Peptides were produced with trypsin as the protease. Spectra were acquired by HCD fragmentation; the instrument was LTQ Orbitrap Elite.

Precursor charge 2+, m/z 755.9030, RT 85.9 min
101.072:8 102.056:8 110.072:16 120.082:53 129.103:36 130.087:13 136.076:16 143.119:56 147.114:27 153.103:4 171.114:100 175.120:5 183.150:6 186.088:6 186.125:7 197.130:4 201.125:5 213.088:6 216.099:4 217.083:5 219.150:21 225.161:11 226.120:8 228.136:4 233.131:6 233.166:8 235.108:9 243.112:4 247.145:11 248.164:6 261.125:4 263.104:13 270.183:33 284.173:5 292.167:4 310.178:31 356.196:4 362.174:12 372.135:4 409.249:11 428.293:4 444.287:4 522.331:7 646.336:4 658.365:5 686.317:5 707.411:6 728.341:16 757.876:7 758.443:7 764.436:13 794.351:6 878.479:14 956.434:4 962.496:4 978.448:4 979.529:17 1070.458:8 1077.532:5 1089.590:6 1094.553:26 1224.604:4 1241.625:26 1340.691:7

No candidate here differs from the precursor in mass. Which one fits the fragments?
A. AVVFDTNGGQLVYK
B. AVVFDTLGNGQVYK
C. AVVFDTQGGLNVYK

Answer: A, AVVFDTNGGQLVYK. Matched b and y ions by option: 13 for A, 10 for B and 10 for C.

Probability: 0.99
Ions assigned:
mz,ion
147.114,y(1)
310.178,y(2)
409.249,y(3)
522.331,y(4)
707.411,y(6)
764.436,y(7)
878.479,y(8)
979.529,y(9)
1094.553,y(10)
1241.625,y(11)
1340.691,y(12)
171.114,b(2)
270.183,b(3)
129.103,y(1)-H2O
130.087,y(1)-NH3
292.167,y(2)-H2O
962.496,y(9)-NH3
1077.532,y(10)-NH3
1224.604,y(11)-NH3
153.103,b(2)-H2O
143.119,a(2)
186.088,internal GQ
216.099,internal TN
217.083,internal DT
219.150,internal VF-CO
235.108,internal FD-CO
243.112,internal GGQ
247.145,internal VF
263.104,internal FD
356.196,internal GGQL
362.174,internal VFD
101.072,Q immonium
120.082,F immonium
136.076,Y immonium